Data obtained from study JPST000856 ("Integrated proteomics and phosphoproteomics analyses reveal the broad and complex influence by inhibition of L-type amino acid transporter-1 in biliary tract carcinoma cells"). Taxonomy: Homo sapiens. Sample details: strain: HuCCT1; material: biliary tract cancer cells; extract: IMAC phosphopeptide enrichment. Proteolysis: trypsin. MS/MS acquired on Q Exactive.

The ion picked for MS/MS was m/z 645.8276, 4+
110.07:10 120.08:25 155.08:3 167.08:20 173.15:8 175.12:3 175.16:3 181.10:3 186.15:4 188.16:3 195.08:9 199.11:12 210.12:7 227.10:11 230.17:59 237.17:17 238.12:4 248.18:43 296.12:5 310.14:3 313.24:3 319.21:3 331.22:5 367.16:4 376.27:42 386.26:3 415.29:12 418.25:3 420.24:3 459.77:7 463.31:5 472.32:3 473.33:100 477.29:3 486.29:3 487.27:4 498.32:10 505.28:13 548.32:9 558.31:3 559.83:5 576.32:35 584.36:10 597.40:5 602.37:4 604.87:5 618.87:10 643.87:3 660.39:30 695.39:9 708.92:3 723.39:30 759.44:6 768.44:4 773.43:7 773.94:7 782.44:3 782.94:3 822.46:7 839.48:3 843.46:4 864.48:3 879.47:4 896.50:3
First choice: (+229.16)-TSSAFVGK(+229.16)T(+79.97)PEAS(+79.97)PEPK(+229.16) - 0.99
Elemental formula: C100[13C]12H183N22[15N]3O39P2 | Precursor error: -3.1 ppm | Explained intensity: 70% | Backbone bonds with an ion: 11 of 16 | Observed mass: 2579.281 Da | Order not fixed by the main ion series: T9-P14
Fragment ions: {"376.27": "y1", "473.33": "y2", "237.17": "y2²⁺", "602.37": "y3", "331.22": "b1", "418.25": "b2", "505.28": "b3", "576.32": "b4", "723.39": "b5", "822.46": "b6", "879.47": "b7", "618.87": "b8²⁺", "584.36": "y3-H2O", "768.44": "y5-H3PO4", "839.48": "y6-H3PO4", "420.24": "y6-H3PO4²⁺", "487.27": "b3-H2O", "558.31": "b4-H2O", "660.39": "b9-H3PO4²⁺", "708.92": "b10-H3PO4²⁺", "773.43": "b11-H3PO4²⁺", "477.29": "a3", "548.32": "a4", "695.39": "a5", "199.11": "internal-PE-CO", "227.10": "internal-PE", "415.29": "internal-GK(+229.16)", "120.08": "immonium F", "230.17": "tag ion", "773.94": "b11-H3PO4²⁺+i"}